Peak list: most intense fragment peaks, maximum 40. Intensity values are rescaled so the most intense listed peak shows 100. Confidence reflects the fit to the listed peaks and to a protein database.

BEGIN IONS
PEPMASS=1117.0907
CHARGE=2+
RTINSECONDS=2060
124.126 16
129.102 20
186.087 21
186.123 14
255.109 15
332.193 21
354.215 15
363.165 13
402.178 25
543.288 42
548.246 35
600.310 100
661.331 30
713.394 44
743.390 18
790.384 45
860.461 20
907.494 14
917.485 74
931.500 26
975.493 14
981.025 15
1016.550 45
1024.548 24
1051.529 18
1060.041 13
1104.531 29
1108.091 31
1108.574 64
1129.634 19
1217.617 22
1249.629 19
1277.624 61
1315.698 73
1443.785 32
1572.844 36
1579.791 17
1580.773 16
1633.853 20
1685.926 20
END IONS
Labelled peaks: y4 at 332.19 | y6 +PN at 543.29 | y7 +G at 600.31 | y8 +L at 713.39 | y9 +F at 860.46 | y10 +G at 917.49 | y11 +V at 1016.55 | y12 +I at 1129.63 | y14 +GE at 1315.70 | y15 +K at 1443.79 | y16 +E at 1572.84 | y17 +I at 1685.93 | y18^2+ +Q at 907.49 | y19^2+ +F at 981.03 | y20^2+ +S at 1024.55 | b2 +NA at 186.09 | b5 +SFQ at 548.25 | b6 +I at 661.33 | b9 +EKG at 975.49 | b10 +E at 1104.53 | b11 +I at 1217.62 | b15 at 1633.85 | y1-H2O at 129.10 | y2-H2O at 186.12 | b3-H2O at 255.11 | b4-H2O at 402.18 | prec-H2O^2+ at 1108.09 | prec-NH3^2+ at 1108.57 | internal-SFQ at 363.17
Leading candidate: NASFQIEKGEIVGFLGPNGAGK
Est. probability: 99%
Modifications: none
Theoretical neutral mass: 2232.1539 Da
Intensity explained: 78%
Bonds covered: 16 of 21
From protein: ABC transporter related (Amuc_0003, B2UL61)
Position in protein: 19-40
Protein's organism: Akkermansia muciniphila
Precursor neutral mass: 2232.167 Da
Residues the ladder does not order: N1-A2, P17-N18, G19-K22

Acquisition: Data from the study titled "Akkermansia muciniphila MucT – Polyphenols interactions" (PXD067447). Species of origin: Akkermansia muciniphila ATCC BAA-835. Sample conditions: strain: MucT (ATCC BAA-835); material: cells; medium: basal medium; treatment: vehicle control; time: 12 h. Enzyme used for proteolysis: trypsin. Measured on Orbitrap Exploris 480 (HCD).